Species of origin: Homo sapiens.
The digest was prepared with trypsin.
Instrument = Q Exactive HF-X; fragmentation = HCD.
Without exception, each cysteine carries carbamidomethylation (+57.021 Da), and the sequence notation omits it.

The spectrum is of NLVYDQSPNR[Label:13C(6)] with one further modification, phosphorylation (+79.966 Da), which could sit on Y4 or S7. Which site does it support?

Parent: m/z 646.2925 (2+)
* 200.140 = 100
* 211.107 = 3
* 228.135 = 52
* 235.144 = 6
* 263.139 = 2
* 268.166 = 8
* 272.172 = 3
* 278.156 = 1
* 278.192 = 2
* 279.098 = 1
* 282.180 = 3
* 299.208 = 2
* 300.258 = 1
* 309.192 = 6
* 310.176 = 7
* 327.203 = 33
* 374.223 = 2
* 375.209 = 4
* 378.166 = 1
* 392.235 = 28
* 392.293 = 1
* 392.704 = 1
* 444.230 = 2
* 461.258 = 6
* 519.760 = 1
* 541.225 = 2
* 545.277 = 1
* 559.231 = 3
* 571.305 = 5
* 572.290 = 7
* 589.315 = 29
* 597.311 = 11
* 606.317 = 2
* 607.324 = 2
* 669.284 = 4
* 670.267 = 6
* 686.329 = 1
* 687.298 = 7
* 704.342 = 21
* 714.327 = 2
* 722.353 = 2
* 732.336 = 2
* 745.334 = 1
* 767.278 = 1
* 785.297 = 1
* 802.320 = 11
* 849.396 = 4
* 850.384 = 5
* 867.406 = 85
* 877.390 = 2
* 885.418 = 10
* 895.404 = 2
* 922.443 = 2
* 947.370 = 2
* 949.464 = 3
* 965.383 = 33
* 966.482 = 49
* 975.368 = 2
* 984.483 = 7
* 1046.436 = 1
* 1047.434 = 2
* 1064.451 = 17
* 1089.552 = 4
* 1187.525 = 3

Site = S7; peptide = NLVYDQS[Phospho]PNR[Label:13C(6)]. y_4 at 559.231, y_5 at 687.298 and y_6 at 802.320 can be explained by S7 but not by Y4.

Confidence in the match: firm
Identified fragments:
ion	m/z
a_2	200.140
y_7-H3PO4	867.406
b_2	228.135
y_8-H3PO4	966.482
y_7	965.383
b_3	327.203
y_5-H3PO4	589.315
y_3	392.235
y_6-H3PO4	704.342
y_8	1064.451
y_6	802.320
y_5	687.298
b_3-NH3	310.176
internal-VY-CO	235.144
y_4-H3PO4	461.258
y_5-NH3	670.267
b_3-H2O	309.192
y_5-H2O	669.284
y_3-NH3	375.209
y_4	559.231
b_2-NH3	211.107
a_3	299.208
y_7-H2O	947.370
y_3-H2O	374.223
y_4-H2O	541.225
y_8-NH3	1047.434
internal-VY	263.139
y_8-H2O	1046.436
internal-YD	279.098
internal-VYD	378.166
y_6-NH3	785.297
y_2-NH3	278.156